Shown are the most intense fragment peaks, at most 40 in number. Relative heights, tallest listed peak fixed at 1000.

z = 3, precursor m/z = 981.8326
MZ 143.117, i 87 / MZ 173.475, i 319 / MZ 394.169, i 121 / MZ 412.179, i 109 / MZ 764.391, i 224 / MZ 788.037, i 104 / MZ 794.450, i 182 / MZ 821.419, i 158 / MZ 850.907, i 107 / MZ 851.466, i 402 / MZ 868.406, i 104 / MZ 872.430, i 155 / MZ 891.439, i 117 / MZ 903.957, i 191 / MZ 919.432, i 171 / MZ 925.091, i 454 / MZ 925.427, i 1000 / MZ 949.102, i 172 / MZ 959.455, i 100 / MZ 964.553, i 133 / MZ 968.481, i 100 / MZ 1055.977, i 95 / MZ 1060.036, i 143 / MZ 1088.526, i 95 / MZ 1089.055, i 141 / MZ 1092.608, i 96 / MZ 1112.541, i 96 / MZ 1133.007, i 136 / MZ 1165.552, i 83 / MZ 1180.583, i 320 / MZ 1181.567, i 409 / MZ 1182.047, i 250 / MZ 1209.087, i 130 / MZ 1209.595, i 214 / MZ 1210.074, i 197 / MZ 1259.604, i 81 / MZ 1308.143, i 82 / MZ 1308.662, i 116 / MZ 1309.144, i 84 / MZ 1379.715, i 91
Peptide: GLTGPTGPSGPSGAP[+15.9949]GEKGETGAIGPPGLTGPR
Conf.: 0.35
Not ruled out: something unlisted (confidence 0.65)
Neutral mass: 2942.476 Da
Peak labels: {"a2": 143.117, "y8": 794.450, "y9": 851.466, "y30 3+": 891.439, "y19 2+": 903.957, "y10": 964.553, "y23 2+": 1060.036, "y12": 1092.608, "y26 2+": 1180.583, "y27 2+": 1209.087, "y27 2+ isotope": 1209.595, "y28 2+": 1259.604, "b30 2+": 1308.143, "y15": 1379.715}

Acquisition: The sample was prepared from Labeo rohita. Conditions of this sample: material: intestine tissue; treatment: vehicle (PBS injection); time: 48 hours post infection. Enzymatic digestion was performed using trypsin. Instrument: Orbitrap Fusion, HCD.